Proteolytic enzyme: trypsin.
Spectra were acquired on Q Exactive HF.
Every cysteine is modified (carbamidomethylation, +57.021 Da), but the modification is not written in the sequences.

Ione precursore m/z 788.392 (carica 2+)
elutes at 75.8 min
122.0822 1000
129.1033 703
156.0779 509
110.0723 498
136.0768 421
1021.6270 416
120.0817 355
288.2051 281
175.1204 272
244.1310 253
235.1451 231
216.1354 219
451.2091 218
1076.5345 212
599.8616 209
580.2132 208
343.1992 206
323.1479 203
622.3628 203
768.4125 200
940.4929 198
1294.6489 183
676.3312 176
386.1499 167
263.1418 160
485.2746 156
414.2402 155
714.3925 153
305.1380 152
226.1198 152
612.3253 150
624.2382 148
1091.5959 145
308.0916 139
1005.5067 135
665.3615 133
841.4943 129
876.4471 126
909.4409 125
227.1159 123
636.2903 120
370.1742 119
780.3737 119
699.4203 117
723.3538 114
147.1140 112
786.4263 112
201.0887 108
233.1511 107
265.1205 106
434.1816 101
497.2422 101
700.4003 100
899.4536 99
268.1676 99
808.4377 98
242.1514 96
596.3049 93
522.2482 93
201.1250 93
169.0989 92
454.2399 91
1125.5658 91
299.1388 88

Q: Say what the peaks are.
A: y1 156.0779, y2 227.1159, y4 454.2399, y6 714.3925, y8 940.4929, y10 1125.5658, b3 323.1479, b4 451.2091, b5 522.2482, b6 636.2903, b3-H2O 305.1380, b4-NH3 434.1816, immonium H 110.0723, immonium F 120.0817

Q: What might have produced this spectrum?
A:
* ANHQANPEFLNLAH, 0.99